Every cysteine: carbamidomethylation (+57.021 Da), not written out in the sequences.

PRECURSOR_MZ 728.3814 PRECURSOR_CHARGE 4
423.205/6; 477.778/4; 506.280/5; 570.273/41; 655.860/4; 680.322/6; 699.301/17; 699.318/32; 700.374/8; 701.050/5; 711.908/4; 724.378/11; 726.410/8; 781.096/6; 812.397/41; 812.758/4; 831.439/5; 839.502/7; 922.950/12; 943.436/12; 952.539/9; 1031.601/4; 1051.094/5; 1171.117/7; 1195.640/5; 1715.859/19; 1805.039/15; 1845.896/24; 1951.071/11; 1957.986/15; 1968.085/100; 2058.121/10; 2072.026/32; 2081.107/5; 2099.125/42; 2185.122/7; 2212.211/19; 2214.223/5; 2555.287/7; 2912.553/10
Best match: IKNPSSVLNLEDLKPGVYMLEFTM(+15.99)R
Reliability: almost certain
Formula: C130H212N32O39S2; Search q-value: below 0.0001; Protein match: T9SS C-terminal target domain-containing protein (D1632_04240, A0A3M7LG79); Protein's organism: Chryseobacterium nematophagum; Measured neutral mass: 2909.496 Da; Order not fixed by the main ion series: I1-N3, P4-V7, L13-K14, P15-V17, T23-R25
Ions assigned: b18 at 1968.085; b19 at 2099.125; y6 at 812.397; y4 at 570.273; y5 at 699.318; y17 at 2072.026; y14 at 1715.859; b20 at 2212.211; y16 at 1957.986; b17 at 1805.039; y15++ at 922.950; y7 at 943.436; b18-NH3 at 1951.071; b7 at 726.410; b19+++ at 700.374; y18 at 2185.122; y22 at 2555.287; b8 at 839.502; b21++ at 1171.117; b21+++ at 781.096; y3 at 423.205; y11++ at 680.322; b19-H2O at 2081.107; b12++ at 655.860

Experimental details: Derived from Chryseobacterium nematophagum. Recorded for this sample: material: culture supernatant (secreted proteins); genotype: wild type; time: overnight culture; extract: TCA precipitation. Enzymatic digestion was performed using trypsin. Instrument | timsTOF HT.